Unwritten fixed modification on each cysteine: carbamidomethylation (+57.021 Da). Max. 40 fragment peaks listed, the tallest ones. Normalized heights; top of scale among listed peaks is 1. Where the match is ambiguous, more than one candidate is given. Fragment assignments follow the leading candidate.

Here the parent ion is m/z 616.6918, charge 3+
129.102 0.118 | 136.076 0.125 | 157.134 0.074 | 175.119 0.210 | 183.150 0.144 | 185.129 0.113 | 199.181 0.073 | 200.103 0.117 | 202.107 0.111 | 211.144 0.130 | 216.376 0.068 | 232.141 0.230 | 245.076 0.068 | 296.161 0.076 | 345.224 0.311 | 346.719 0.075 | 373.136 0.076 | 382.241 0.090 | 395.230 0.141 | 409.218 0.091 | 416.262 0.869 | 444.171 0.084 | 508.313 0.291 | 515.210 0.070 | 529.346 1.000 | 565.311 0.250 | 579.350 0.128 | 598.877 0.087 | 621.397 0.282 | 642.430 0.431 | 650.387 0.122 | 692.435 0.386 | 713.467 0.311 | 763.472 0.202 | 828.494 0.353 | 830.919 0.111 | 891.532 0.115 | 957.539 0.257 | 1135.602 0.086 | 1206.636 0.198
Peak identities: 175.119 y1 +R, 232.141 y2 +G, 345.224 y3 +L, 416.262 y4 +A, 529.346 y5 +L, 642.430 y6 +L, 713.467 y7 +A, 828.494 y8 +D, 957.539 y9 +E, 211.144 b2 +LP, 508.313 b5 +PTV, 621.397 b6 +L, 692.435 b7 +A, 763.472 b8 +A, 891.532 b9 +Q, 1135.602 b11 +ED, 1206.636 b12 +A, 183.150 a2, 157.134 internal LA-CO, 185.129 internal LA, 200.103 internal AQ, 245.076 internal ED, 296.161 internal PPT, 373.136 internal QED, 395.230 internal PPTV, 444.171 internal AQED, 579.350 internal PPTVLA
Assignment: LPPTVLAAQEDALLALGR 98%
Molecular formula: C83H142N22O25 | Mass error: +1.0 ppm | Matched intensity: 83% | Order not fixed by the main ion series: L1-P2, P3-V5

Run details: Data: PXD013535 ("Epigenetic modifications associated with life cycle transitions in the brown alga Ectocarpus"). The biological source of the sample is Ectocarpus siliculosus. Experimental condition: strain: Ec32; material: histones from isolated nuclei; extract: acid-extracted histones, SDS-PAGE gel band, protease digest. Enzyme used for proteolysis: trypsin. Setup: Q Exactive HF-X, HCD.